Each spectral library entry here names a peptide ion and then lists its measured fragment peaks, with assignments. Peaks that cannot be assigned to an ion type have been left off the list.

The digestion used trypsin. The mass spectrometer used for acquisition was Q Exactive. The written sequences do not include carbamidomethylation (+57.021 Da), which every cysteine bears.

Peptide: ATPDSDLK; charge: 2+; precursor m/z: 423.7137
60.045 = 9 "imm(S)";
70.066 = 92 "imm(P)";
74.061 = 7 "imm(T)";
84.081 = 11 "imm(K-17)";
86.097 = 100 "imm(L/I)";
129.103 = 25 "y1-18";
130.086 = 8 "y1-17";
145.097 = 32 "a2";
147.113 = 24 "y1";
173.092 = 24 "b2";
260.196 = 21 "y2";
337.672 = 22 "y6^2+";
415.144 = 17 "internal PDSD";
462.257 = 4 "y4";
577.285 = 9 "y5";
674.336 = 29 "y6"
How sure: 95%

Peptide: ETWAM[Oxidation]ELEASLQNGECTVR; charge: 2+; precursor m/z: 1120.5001
159.092 = 60 "imm(W)";
173.128 = 9 "internal SL-28";
175.119 = 63 "y1";
201.086 = 14 "internal EA";
201.125 = 9 "internal SL";
213.086 = 12 "b2-18";
277.086 = 20 "internal M[Oxidation]E";
470.204 = 42 "b4-18";
535.264 = 16 "y4";
721.332 = 21 "y6";
746.293 = 14 "b6-18";
835.371 = 37 "y7";
963.437 = 39 "y8";
1076.507 = 19 "y9";
1163.537 = 74 "y10";
1234.587 = 100 "y11";
1363.627 = 97 "y12";
1476.708 = 55 "y13";
1605.764 = 65 "y14"
How sure: 99%

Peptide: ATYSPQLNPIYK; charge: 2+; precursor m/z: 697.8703
129.102 = 5 "y1-18";
136.076 = 100 "imm(Y)";
145.097 = 13 "a2";
147.112 = 14 "y1";
173.091 = 24 "b2";
223.108 = 5 "internal YS-28";
226.118 = 6 "internal PQ";
251.103 = 14 "internal YS";
310.176 = 19 "y2";
318.144 = 20 "b3-18";
423.182 = 5 "b4";
453.241 = 7 "internal PQLN";
486.778 = 17 "y8^2+";
520.311 = 21 "y4";
634.346 = 4 "y5";
747.440 = 5 "y6";
972.548 = 45 "y8";
1059.586 = 17 "y9";
1222.639 = 8 "y10"
How sure: 99%

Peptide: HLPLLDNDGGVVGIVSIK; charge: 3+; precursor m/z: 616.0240
157.097 = 7 "internal GV";
169.098 = 4 "internal VS-18";
171.113 = 7 "internal GI";
173.056 = 2 "internal DG";
173.128 = 13 "internal SI-28";
183.113 = 5 "internal SI-18";
183.149 = 16 "internal LP-28";
187.108 = 7 "internal VS";
199.180 = 4 "internal LL-28";
201.124 = 15 "internal SI";
211.145 = 14 "internal LP";
215.139 = 18 "y4-17^2+";
223.156 = 36 "a2";
227.177 = 5 "internal LL";
229.119 = 19 "internal LD";
230.078 = 20 "internal DN";
242.185 = 3 "y2-18";
251.150 = 71 "b2";
260.198 = 14 "y2";
270.181 = 14 "internal VGI";
287.099 = 4 "internal NDG";
313.190 = 4 "internal GGVV";
324.229 = 4 "internal LPL";
345.103 = 10 "internal DND";
347.228 = 36 "y3";
357.216 = 11 "internal GIVS";
439.257 = 13 "internal PLLD";
446.297 = 31 "y4";
451.231 = 6 "b8-17^2+";
461.288 = 45 "b4";
488.255 = 4 "b9^2+";
574.372 = 28 "b5";
668.326 = 5 "internal PLLDND";
689.397 = 12 "b6";
715.472 = 100 "y7";
803.439 = 5 "b7";
814.542 = 5 "y8";
871.566 = 6 "y9";
928.589 = 16 "y10";
1014.500 = 6 "b10-18";
1015.494 = 20 "b10-17";
1032.516 = 46 "b10";
1131.580 = 7 "b11"
How sure: 90%